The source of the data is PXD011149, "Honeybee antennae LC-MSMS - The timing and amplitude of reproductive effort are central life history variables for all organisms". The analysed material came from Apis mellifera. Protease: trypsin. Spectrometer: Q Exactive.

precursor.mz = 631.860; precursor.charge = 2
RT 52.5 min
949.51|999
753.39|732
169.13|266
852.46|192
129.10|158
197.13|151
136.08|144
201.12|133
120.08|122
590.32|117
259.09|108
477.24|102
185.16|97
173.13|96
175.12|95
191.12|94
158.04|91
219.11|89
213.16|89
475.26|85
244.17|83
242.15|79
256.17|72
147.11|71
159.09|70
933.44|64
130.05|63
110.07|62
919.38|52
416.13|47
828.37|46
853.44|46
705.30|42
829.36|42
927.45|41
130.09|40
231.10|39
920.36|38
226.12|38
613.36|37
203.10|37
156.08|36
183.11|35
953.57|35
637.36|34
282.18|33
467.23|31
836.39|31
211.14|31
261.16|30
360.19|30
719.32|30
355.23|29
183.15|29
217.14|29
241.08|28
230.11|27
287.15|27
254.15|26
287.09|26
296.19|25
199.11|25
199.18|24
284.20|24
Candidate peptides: {"LSLPVYLNSTR": "very high"}
PTMs: none; Elemental formula: C57H95N15O17; Theoretical neutral mass: 1261.7030 Da; From protein: Dynein heavy chain, cytoplasmic (LOC725068, A0A7M7L8C8); Protein positions: 4619-4629; Protein's organism: Apis mellifera; Stretches of unproven order: L1-S2, N8-T10
Fragment matches: {"136.08": "Y immonium", "169.13": "PV-CO internal", "173.13": "a2", "175.12": "y1", "183.11": "b2-H2O", "183.15": "LP-CO internal", "197.13": "PV internal", "201.12": "b2", "211.14": "LP internal", "287.15": "y5-NH3++", "296.19": "b3-H2O", "360.19": "PVY internal", "475.26": "y8++", "477.24": "y4", "590.32": "y5", "753.39": "y6", "852.46": "y7", "949.51": "y8"}